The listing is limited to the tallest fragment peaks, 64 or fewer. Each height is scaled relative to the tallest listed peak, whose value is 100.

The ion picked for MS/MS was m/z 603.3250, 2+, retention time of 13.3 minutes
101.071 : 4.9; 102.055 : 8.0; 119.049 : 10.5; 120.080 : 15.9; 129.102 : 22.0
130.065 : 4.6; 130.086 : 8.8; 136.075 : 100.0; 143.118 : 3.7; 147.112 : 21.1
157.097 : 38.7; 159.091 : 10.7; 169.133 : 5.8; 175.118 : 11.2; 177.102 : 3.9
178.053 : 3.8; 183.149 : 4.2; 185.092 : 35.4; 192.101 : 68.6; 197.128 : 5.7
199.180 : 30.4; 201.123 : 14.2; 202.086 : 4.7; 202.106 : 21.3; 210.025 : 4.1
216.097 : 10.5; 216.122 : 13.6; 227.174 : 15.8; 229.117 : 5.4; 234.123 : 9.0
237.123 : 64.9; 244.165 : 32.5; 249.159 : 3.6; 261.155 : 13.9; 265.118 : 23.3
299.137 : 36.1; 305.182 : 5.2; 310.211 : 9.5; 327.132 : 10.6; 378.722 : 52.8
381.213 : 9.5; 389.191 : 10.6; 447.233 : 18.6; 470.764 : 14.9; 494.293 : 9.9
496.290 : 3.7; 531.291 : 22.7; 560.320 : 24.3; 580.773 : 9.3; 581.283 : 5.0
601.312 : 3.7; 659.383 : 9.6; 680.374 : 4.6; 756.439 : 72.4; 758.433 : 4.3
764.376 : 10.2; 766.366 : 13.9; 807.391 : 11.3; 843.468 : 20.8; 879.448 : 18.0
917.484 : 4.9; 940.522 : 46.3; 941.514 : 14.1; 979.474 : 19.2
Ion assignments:
| m/z | ion |
|---|---|
| 147.112 | y1+ +K |
| 261.155 | y2+ +N |
| 447.233 | y3+ +W |
| 560.320 | y4+ +L |
| 659.383 | y5+ +V |
| 756.439 | y6+ +P |
| 378.722 | y6++ |
| 843.468 | y7+ +S |
| 940.522 | y8+ +P |
| 470.764 | y8++ |
| 265.118 | b2+ +YT |
| 129.102 | y1-H2O+ |
| 130.086 | y1-NH3+ |
| 237.123 | a2+ |
| 157.097 | int PS-CO |
| 169.133 | int PV-CO |
| 185.092 | int PS |
| 197.128 | int PV |
| 310.211 | int PVL |
| 381.213 | int PSPV |
| 494.293 | int PSPVL |
| 496.290 | int PVLW |
| 680.374 | int PSPVLW |
| 136.075 | imm Y |
| 159.091 | imm W |
Suggested sequence: YTPSPVLWNK as its M+1 isotope
Estimated confidence: good, 90%
Other candidates: LLSQYLEDPK (speculative, 5%)
Mods: none
Molecular formula: C58H85N13O15
Calculated mass: 1203.6288 Da
Explained intensity: 56%
Measured neutral mass: 1204.635 Da (M+1 peak)
Stretches of unproven order: Y1-T2

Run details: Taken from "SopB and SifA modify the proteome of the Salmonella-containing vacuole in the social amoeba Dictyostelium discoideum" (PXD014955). The study covers Dictyostelium discoideum and Salmonella enterica subsp. enterica serovar Typhimurium str. 14028S. Vacuole-enriched fractions run on NuPAGE 4-12% gel, each lane cut into 10 slices, reduced, alkylated, in-gel trypsin digestion, C18 desalting; nano-LC (EASY-nLC 1000, 15 cm C18, 30 min gradient) on Q Exactive Plus, DDA top-10 HCD. The protease used was trypsin. These are HCD spectra.